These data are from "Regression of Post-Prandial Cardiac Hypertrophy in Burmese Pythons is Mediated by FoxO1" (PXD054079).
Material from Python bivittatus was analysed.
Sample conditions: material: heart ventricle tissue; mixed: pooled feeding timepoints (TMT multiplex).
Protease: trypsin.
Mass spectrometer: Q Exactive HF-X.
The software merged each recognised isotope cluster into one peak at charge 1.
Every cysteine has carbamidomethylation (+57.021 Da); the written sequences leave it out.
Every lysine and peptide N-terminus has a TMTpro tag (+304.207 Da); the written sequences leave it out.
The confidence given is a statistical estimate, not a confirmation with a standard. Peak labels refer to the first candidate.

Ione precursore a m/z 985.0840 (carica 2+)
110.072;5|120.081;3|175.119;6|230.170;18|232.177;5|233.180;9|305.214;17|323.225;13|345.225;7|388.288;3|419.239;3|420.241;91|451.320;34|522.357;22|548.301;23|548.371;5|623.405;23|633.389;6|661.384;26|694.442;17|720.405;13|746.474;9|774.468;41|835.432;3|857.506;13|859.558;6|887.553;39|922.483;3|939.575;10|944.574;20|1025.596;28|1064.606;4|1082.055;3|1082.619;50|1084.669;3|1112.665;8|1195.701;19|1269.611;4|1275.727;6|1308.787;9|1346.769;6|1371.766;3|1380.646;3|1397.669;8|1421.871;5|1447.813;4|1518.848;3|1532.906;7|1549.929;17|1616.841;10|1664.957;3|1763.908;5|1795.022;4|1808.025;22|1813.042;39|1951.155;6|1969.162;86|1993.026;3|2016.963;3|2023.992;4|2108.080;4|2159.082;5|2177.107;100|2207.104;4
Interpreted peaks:
451.32,y1 +K
522.36,y2 +A
623.41,y3 +T
694.44,y4 +A
857.51,y5 +Y
1025.60,y7 +PA
1082.62,y8 +G
1195.70,y9 +L
1308.79,y10 +L
1421.87,y11 +L
1549.93,y12 +Q
420.24,b1 +D
548.30,b2 +Q
661.38,b3 +L
774.47,b4 +L
887.55,b5 +L
944.57,b6 +G
1112.67,b8 +PA
1275.73,b9 +Y
1346.77,b10 +A
1447.81,b11 +T
1518.85,b12 +A
1064.61,y8-18
1532.91,y12-17
633.39,a3
746.47,a4
859.56,a5
1084.67,a8
1969.16,prec
305.21,whole tag
Match: DQLLLGPAYATAK
Est. probability: 0.99
Modified residues: only the fixed ones
Formula: C78[13C]14H151N17[15N]4O25
Error: -0.3 ppm
Bonds covered: 11 of 12
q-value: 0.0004
Source protein: Trifunctional enzyme subunit beta, mitochondrial (HADHB, A0A9F2QAJ6)
Position in protein: 348-360
Protein's organism: Python bivittatus
Measured neutral mass: 1968.153 Da